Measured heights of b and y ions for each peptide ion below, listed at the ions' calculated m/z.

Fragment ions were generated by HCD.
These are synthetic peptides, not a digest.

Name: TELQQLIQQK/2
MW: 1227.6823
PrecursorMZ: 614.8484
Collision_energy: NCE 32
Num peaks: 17
147.113 10 y1
231.098 100 b2
275.171 14 y2
344.182 15 b3
403.230 25 y3
443.261 3 y7++
472.240 6 b4
499.803 3 y8++
516.314 32 y4
600.299 6 b5
629.398 27 y5
713.383 5 b6
757.457 35 y6
826.467 2 b7
885.515 23 y7
998.599 27 y8
1127.642 1 y9

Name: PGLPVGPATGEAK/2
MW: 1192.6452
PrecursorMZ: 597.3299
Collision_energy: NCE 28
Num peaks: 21
147.113 4 y1
155.081 49 b2
218.150 7 y2
268.166 65 b3
337.179 1 y7++
365.218 7 b4
404.214 2 y4
415.224 1 y9++
463.751 64 y10++
505.262 3 y5
520.293 14 y11++
521.308 5 b6
673.352 12 y7
689.398 1 b8
730.373 31 y8
829.441 10 y9
926.494 100 y10
976.510 3 b11
1039.578 2 y11
1047.547 1 b12
1096.600 5 y12

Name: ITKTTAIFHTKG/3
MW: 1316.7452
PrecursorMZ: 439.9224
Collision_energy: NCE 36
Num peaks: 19
204.134 43 y2
215.139 20 b2
221.624 24 y4++
295.158 11 y5++
305.182 69 y3
343.234 3 b3
351.700 4 y6++
437.743 5 y8++
442.241 100 y4
444.282 4 b4
488.267 7 y9++
589.309 76 y5
602.838 3 y11++
616.366 25 b6
702.393 23 y6
729.451 2 b7
773.430 44 y7
874.478 28 y8
975.526 43 y9

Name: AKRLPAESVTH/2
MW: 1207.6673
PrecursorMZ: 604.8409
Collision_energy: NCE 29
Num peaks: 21
156.077 100 y1
200.139 1 b2
257.124 55 y2
356.193 4 y3
356.240 5 b3
383.732 1 b7++
427.248 6 b8++
443.225 9 y4
469.325 5 b4
476.782 8 b9++
505.275 3 y9++
527.306 13 b10++
569.322 1 y10++
572.267 2 y5
637.414 3 b6
643.305 1 y6
740.357 6 y7
766.457 11 b7
853.489 8 b8
952.557 34 b9
1053.605 41 b10

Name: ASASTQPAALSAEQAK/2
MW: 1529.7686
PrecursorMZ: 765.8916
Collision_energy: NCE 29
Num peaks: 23
147.113 2 y1
159.076 5 b2
218.150 2 y2
230.114 6 b3
317.146 6 b4
346.208 2 y3
418.193 2 b5
475.251 3 y4
493.269 7 y10++
633.320 14 y6
651.338 1 y13++
686.857 1 y14++
714.342 1 b8
730.373 1 y15++
746.404 9 y7
785.379 1 b9
817.441 9 y8
888.479 6 y9
985.531 100 y10
1113.590 8 y11
1214.638 6 y12
1301.670 2 y13
1372.707 1 y14

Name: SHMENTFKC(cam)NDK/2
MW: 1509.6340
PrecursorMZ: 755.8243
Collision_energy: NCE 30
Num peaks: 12
147.113 7 y1
225.098 100 b2
262.140 7 y2
356.139 42 b3
536.213 18 y4
643.779 7 y10++
682.772 8 b11++
712.308 9 y11++
811.377 7 y6
912.424 8 y7
1155.510 9 y9
1286.550 42 y10

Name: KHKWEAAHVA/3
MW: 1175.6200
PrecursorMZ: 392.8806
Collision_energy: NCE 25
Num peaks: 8
189.123 24 y2
266.161 12 b2
456.240 11 y8++
468.257 12 y5
494.759 100 b8++
524.770 58 y9++
783.378 15 y7
851.452 7 b7

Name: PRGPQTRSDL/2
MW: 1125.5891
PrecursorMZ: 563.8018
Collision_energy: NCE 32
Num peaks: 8
254.161 25 b2
311.183 4 b3
397.225 10 b7++
498.254 100 b9++
515.275 6 y9++
536.294 4 b5
816.421 9 y7
873.442 49 y8

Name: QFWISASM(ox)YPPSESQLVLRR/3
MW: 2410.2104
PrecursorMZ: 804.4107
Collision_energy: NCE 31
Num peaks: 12
175.119 28 y1
276.134 19 b2
462.214 18 b3
641.367 33 y11++
722.899 32 y12++
796.417 31 y13++
839.933 30 y14++
875.451 38 y15++
918.967 100 y16++
975.509 47 y17++
1068.549 49 y18++
1281.727 11 y11

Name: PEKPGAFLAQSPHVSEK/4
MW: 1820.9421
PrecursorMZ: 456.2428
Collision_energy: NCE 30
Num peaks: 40
147.113 44 y1
227.103 25 b2
276.155 4 y2
290.658 23 b6++
300.161 9 y5++
328.170 2 y9+++
348.687 34 y6++
355.198 32 b3
363.187 37 y3
364.192 55 b7++
365.865 10 y10+++
392.203 18 y7++
414.887 8 y11+++
420.734 45 b8++
452.250 33 b4
454.238 27 b13+++
462.256 36 y4
487.261 15 b14+++
489.925 15 y14+++
491.751 100 y9++
509.272 8 b5
516.272 14 b15+++
520.282 14 b10++
532.623 20 y15+++
548.293 52 y10++
559.286 14 b16+++
563.798 9 b11++
575.637 23 y16+++
580.309 19 b6
599.315 21 y5
612.325 6 b12++
621.828 15 y11++
657.346 8 y12++
696.367 58 y6
727.377 20 b7
734.383 28 y14++
783.400 43 y7
840.461 4 b8
911.458 11 y8
982.495 13 y9

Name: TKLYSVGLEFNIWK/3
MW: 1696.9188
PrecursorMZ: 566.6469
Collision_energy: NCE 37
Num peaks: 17
147.113 65 y1
230.150 20 b2
333.192 100 y2
343.234 9 b3
446.276 24 y3
475.261 10 y7++
506.297 6 b4
560.319 27 y4
593.329 17 b5
692.398 9 b6
707.388 50 y5
749.419 25 b7
836.430 43 y6
862.503 6 b8
949.514 17 y7
1006.536 18 y8
1192.636 4 y10

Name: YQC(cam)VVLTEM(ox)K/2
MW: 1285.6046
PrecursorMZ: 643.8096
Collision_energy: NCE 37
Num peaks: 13
147.113 16 y1
292.129 100 b2
294.148 71 y2
319.165 3 y5++
423.191 17 y3
452.160 39 b3
524.238 55 y4
551.228 4 b4
637.323 42 y5
650.297 1 b5
736.391 32 y6
835.459 13 y7
995.490 17 y8